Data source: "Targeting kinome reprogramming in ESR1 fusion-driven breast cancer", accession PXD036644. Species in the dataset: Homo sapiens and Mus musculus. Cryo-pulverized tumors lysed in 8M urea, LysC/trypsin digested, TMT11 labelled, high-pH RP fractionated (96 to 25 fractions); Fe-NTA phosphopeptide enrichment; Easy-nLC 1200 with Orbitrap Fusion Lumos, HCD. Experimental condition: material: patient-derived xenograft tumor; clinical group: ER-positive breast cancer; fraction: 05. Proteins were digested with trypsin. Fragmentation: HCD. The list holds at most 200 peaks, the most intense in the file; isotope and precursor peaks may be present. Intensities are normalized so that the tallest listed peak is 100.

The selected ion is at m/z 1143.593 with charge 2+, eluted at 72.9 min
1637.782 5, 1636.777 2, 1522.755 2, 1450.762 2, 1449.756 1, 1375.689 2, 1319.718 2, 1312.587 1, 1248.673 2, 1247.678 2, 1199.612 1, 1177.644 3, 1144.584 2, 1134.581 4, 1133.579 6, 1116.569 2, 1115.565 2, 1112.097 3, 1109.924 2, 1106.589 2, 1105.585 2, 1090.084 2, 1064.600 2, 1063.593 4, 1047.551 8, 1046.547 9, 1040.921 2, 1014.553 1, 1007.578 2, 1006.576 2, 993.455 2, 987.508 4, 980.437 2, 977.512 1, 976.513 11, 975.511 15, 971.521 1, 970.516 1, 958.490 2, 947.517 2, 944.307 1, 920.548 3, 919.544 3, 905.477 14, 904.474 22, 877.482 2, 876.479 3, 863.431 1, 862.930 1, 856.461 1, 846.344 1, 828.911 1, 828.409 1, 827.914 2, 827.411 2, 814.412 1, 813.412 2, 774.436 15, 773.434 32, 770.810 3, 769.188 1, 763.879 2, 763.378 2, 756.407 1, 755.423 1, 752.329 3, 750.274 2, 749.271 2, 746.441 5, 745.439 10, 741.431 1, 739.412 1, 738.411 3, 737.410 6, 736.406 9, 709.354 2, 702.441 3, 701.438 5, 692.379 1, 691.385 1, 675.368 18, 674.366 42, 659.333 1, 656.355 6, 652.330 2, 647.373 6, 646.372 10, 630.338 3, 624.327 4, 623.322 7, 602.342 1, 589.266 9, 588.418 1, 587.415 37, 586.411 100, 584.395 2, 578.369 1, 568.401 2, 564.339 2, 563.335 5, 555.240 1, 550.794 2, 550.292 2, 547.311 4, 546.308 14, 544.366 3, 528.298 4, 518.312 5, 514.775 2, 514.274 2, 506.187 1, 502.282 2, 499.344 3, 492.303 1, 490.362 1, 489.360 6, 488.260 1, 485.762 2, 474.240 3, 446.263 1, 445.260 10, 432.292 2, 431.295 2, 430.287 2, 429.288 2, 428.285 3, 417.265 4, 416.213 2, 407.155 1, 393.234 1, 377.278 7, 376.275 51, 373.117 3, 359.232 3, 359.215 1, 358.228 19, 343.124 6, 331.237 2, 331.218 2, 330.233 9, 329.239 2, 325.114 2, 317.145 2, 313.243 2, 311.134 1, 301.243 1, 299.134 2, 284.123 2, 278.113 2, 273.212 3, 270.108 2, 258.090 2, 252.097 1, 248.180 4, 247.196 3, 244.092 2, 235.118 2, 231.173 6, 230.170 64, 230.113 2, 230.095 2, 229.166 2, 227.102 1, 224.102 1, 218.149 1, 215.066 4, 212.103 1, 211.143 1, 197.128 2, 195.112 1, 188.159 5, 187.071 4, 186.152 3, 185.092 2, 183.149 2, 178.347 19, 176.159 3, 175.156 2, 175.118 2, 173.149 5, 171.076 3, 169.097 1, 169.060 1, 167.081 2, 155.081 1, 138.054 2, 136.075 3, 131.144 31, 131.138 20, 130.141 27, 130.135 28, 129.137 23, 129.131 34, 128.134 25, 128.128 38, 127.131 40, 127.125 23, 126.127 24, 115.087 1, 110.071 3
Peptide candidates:
* [TMT6plex]-QSTQVMAASM[Oxidation]SAFDPLK[TMT6plex] - 0.99
Modifications: a TMT 6/10/11-plex tag on the N-terminus, oxidation on M10 and a TMT 6/10/11-plex tag on K17; Theoretical neutral mass: 2285.1801 Da; Share of listed intensity explained: 76%; Bond coverage: 15 of 16; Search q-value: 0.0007; Observed mass: 2285.171 Da
Fragment annotation:
y1: 376.28
y2: 489.36
y3: 586.41
y4: 701.44
y6: 919.54
y7: 1006.58
b1: 358.23
b2: 445.26
b3: 546.31
b4: 674.37
b5: 773.43
b6: 904.47
b7: 975.51
b8: 1046.55
b9: 1133.58
y3-H2O: 568.40
y10-CH4SO: 1247.68
y12-CH4SO: 1449.76
b3-H2O: 528.30
b5-H2O: 755.42
b5-NH3: 756.41
b7-NH3: 958.49
b9-H2O: 1115.57
b14-CH4SO: 1636.78
a1: 330.23
a2: 417.27
a3: 518.31
a4: 646.37
a5: 745.44
a6: 876.48
a7: 947.52
a9: 1105.59
int. PL-CO: 183.15
int. PL: 211.14
int. TQ-H2O: 212.10
int. TQ: 230.11
int. STQ-H2O: 299.13
int. STQ: 317.15
int. STQV: 416.21
cleaved tag: 230.17
tag reporter: 126.13
tag reporter: 127.13
tag reporter: 127.13
tag reporter: 128.13
tag reporter: 128.13
tag reporter: 129.13
tag reporter: 129.14
tag reporter: 130.14
tag reporter: 130.14
tag reporter: 131.14
tag reporter: 131.14
cleaved tag iso1: 231.17
a1 iso1: 331.24
b1 iso1: 359.23
y1 iso1: 377.28
b2 iso1: 446.26
y2 iso1: 490.36
b3 iso1: 547.31
y3 iso1: 587.42
y3 iso2: 588.42
a4 iso1: 647.37
b4 iso1: 675.37
y4 iso1: 702.44
a5 iso1: 746.44
b5 iso1: 774.44
a6 iso1: 877.48
b6 iso1: 905.48
y6 iso1: 920.55
b7 iso1: 976.51
b7 iso2: 977.51
y7 iso1: 1007.58
b8 iso1: 1047.55
a9 iso1: 1106.59
b9-H2O iso1: 1116.57
b9 iso1: 1134.58
y10-CH4SO iso1: 1248.67
y12-CH4SO iso1: 1450.76